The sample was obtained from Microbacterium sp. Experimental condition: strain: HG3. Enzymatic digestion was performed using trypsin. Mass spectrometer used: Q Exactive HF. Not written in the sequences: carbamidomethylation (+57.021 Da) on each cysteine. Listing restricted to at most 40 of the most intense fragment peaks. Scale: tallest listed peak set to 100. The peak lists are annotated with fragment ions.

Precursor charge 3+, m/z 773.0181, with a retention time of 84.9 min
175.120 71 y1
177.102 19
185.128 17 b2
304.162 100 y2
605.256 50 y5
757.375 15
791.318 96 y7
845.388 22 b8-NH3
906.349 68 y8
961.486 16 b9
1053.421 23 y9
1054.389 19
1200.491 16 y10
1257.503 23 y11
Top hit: ALQQSGNYVVGFFDGEGEDER [75%]; alternatively ALQQSGNYVVGFFDGEGDEER [10%]
Neutral mass: 2316.032 Da